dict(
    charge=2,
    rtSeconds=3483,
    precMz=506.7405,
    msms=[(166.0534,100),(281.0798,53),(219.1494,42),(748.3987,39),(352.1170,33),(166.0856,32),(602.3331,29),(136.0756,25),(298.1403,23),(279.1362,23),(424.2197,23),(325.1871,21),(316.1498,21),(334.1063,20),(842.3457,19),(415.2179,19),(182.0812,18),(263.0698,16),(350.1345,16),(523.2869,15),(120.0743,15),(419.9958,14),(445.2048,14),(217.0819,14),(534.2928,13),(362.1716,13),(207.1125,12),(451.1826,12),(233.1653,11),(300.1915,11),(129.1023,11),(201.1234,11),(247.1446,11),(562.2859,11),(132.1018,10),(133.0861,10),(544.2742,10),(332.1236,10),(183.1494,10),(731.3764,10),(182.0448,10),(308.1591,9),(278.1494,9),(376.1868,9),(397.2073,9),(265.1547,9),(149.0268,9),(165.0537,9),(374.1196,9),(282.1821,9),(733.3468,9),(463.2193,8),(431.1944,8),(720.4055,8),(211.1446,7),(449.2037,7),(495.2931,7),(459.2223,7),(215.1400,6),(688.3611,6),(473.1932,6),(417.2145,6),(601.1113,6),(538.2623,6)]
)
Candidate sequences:
#1 VFDSLVADM[+15.9949] | 99%
Mods: oxidation on M9
Calculated mass: 1011.4583 Da
Precursor mass error: +8.0 ppm
Explained intensity: 48%
Cleavages seen: 7 of 8
Source protein: Homeobox protein DLX-2 (DLX2, Q07687)
Organism: Homo sapiens
Observed mass: 1011.466 Da
Residues whose order the peaks leave open: V1-F2
Annotation: 166.0534 y1 +M[+15.9949], 281.0798 y2 +D, 352.1170 y3 +A, 451.1826 y4 +V, 247.1446 b2 +VF, 362.1716 b3 +D, 449.2037 b4 +S, 562.2859 b5 +L, 217.0819 y2-CH4SO, 263.0698 y2-H2O, 334.1063 y3-H2O, 431.1944 b4-H2O, 544.2742 b5-H2O, 219.1494 a2, 534.2928 a5, 282.1821 internal SLV-H2O, 298.1403 internal DSL-H2O, 300.1915 internal SLV, 316.1498 internal DSL, 332.1236 internal FDS-H2O, 350.1345 internal FDS, 415.2179 internal DSLV, 463.2193 internal FDSL

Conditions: The biological source of the sample is Homo sapiens. Recorded for this sample: strain: C1R.B*35:01; material: B-lymphoblastoid cells; genotype: transfected with HLA-B*35:01; treatment: uninfected; extract: HLA class I peptides immunopurified with W6/32 antibody; fraction: pool 8. The workflow contained no protease digestion step. The mass spectrometer was Q Exactive.